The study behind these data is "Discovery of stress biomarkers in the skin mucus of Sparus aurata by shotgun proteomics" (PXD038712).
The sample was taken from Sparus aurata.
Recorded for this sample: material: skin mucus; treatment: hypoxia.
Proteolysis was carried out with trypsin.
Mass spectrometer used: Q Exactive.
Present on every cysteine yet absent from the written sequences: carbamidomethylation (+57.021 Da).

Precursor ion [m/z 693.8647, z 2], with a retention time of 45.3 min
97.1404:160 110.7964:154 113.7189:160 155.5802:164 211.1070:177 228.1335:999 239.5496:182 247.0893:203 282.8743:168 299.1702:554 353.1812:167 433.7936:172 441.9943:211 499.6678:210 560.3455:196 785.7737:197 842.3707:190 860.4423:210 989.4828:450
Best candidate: INAVEEIQQTNK
Certainty: strong
Other candidates: nothing close
PTMs: none
Precursor error: -0.2 ppm
Explained intensity: 49%
Bonds covered: 4 of 11
Precursor neutral mass: 1385.715 Da
Peak labels:
97.1404 160 ?
110.7964 154 ?
113.7189 160 ?
155.5802 164 ?
211.1070 177 b2-NH3
228.1335 999 b2
239.5496 182 ?
247.0893 203 ?
282.8743 168 ?
299.1702 554 b3
353.1812 167 ?
433.7936 172 ?
441.9943 211 ?
499.6678 210 ?
560.3455 196 ?
785.7737 197 ?
842.3707 190 ?
860.4423 210 y7
989.4828 450 y8